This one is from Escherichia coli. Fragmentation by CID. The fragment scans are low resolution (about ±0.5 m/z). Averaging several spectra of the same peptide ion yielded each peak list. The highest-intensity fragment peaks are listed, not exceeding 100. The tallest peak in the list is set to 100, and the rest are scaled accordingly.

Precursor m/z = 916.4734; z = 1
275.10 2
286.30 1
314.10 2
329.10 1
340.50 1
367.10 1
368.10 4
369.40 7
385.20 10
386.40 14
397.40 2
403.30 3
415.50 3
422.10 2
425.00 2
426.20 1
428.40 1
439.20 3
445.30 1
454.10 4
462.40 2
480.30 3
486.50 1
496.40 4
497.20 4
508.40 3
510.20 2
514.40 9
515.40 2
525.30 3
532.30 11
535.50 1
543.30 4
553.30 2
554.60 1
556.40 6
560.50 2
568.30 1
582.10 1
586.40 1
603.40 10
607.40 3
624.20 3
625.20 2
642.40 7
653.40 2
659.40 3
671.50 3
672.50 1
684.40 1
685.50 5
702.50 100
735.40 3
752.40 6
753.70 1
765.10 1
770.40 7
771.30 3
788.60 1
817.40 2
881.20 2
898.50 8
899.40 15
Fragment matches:
532.30  y4
603.40  y5
702.50  y6
752.40  b7-H2O
385.20  b4 or y3-H2O
514.40  b5 or y4-H2O
898.50  parent-H2O
Proposed sequence: VDVAEQQK
P(correct): 99%
Also possible: n/a
Elemental formula: C38H65N11O15
Theoretical neutral mass: 915.4662 Da
Matched intensity: 48%
Backbone bonds with an ion: 3 of 7
Protein match: Quinone oxidoreductase 1 (qorA, P28304)
Protein's organism: Escherichia coli
Order not fixed by the main ion series: V1-D2, E5-K8